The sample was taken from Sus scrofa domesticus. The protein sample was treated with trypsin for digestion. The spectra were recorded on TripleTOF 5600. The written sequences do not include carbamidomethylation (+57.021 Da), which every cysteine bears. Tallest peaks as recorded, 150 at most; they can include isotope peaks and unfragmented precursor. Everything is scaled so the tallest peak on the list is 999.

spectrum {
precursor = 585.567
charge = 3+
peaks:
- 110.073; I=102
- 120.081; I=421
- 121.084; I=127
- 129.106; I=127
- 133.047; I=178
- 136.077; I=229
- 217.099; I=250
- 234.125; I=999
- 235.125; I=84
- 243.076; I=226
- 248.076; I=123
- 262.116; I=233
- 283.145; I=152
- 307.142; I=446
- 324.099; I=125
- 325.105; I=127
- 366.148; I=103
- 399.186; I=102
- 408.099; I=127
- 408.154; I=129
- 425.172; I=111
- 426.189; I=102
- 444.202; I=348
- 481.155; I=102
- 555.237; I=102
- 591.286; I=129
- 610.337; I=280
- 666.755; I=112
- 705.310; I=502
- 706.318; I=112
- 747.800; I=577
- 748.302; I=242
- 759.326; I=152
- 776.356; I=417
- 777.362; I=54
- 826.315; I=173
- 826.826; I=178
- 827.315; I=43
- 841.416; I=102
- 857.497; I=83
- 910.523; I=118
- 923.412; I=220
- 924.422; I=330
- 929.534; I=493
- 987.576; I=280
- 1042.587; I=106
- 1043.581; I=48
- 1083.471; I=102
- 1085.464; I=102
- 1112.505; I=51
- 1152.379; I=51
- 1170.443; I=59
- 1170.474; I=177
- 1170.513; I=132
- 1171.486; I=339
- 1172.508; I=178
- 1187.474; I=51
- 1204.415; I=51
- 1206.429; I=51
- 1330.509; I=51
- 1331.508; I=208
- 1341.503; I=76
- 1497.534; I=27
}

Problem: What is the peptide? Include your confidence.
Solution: NFYCSCFANFHCK (prob. 99%)

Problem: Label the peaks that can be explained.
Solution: 110.073 H immonium; 120.081 F immonium; 136.077 Y immonium; 234.125 a2; 262.116 b2; 307.142 y2; 324.099 int(YC); 408.099 int(CSC); 408.154 b3-17; 425.172 b3; 426.189 y3-18; 444.202 y3; 705.310 y5; 706.318 y5 M+1; 759.326 y6-17; 776.356 y6; 777.362 y6 M+1; 923.412 y7; 1170.474 y9; 1330.509 y10